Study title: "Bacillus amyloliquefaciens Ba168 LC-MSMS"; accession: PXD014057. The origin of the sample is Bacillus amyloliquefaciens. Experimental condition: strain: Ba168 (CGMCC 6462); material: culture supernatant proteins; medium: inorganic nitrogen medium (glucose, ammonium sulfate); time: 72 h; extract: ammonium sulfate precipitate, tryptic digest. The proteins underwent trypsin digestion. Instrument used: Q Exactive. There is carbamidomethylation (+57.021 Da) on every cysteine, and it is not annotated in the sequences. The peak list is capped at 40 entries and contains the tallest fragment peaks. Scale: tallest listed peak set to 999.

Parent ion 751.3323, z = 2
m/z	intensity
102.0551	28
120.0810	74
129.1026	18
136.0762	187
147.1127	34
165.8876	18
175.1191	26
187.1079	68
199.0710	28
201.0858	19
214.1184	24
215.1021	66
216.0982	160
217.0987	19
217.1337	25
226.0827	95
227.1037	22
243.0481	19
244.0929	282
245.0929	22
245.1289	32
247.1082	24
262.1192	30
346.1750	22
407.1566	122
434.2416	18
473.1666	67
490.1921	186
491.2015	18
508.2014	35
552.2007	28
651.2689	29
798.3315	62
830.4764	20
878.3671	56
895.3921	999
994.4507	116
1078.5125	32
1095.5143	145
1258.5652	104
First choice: NEYTVPFVCGCR (firm)
PTMs: only the fixed ones | Elemental formula: C64H96N18O20S2 | Calculated monoisotopic mass: 1500.6490 Da | Bonds covered: 8 of 11 | Source protein: Pyridoxal 5'-phosphate synthase subunit PdxS (pdxS, A0A9Q3QKV4) | Observed mass: 1500.650 Da
Identified fragments: 175.12 is y1; 552.20 is y4; 651.27 is y5; 798.33 is y6; 895.39 is y7; 994.45 is y8; 1095.51 is y9; 1258.57 is y10; 244.09 is b2; 407.16 is b3; 508.20 is b4; 878.37 is y7-NH3; 226.08 is b2-H2O; 490.19 is b4-H2O; 216.10 is a2; 217.13 is internal-PF-CO; 245.13 is internal-PF; 102.06 is imm(E); 120.08 is imm(F); 136.08 is imm(Y)